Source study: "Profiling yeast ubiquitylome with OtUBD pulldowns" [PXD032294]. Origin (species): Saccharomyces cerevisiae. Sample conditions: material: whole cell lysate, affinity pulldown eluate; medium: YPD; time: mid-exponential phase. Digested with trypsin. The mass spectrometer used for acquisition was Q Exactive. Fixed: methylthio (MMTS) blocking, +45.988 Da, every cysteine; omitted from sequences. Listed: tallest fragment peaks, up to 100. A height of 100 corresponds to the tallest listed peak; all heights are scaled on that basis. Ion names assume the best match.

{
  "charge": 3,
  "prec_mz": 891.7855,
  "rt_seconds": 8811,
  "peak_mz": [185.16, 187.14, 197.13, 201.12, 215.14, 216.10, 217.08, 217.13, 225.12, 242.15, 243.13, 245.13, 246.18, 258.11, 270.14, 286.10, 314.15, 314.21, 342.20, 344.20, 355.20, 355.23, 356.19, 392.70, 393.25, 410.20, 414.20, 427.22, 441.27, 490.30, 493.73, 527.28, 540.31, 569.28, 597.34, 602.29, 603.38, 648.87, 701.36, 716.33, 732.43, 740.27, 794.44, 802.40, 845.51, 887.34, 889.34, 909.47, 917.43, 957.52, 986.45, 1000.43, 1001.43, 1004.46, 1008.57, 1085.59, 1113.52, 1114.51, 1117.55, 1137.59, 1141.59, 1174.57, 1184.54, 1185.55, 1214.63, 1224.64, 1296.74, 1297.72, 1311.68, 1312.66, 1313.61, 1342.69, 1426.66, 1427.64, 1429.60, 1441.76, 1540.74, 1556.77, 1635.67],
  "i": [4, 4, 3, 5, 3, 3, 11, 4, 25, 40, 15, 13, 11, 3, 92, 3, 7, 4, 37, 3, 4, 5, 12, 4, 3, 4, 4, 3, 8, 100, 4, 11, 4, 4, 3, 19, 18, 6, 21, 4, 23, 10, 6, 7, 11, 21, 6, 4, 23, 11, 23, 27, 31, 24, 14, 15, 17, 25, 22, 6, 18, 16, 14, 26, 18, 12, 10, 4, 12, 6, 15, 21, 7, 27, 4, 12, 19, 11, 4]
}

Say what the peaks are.
246.18,y_2
393.25,y_3
197.13,y_3^2
490.30,y_4
603.38,y_5
732.43,y_6
845.51,y_7
1008.57,y_8
1224.64,y_10
1311.68,y_11
1556.77,y_14
602.29,b_6
701.36,b_7
802.40,b_8
917.43,b_9
1004.46,b_10
1117.55,b_11
1174.57,b_12
392.70,b_8-H2O^2
986.45,b_10-H2O
493.73,b_10-H2O^2
716.33,b_15-H2O^2
344.20,internal PFV

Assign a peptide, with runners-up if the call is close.
RASATDVTDSLGSTSSEYIEIPFVK
How sure: 90%

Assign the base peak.
You are looking at y_4 at m/z 490.30, which corresponds to the last 4 residues (PFVK), charge 1+.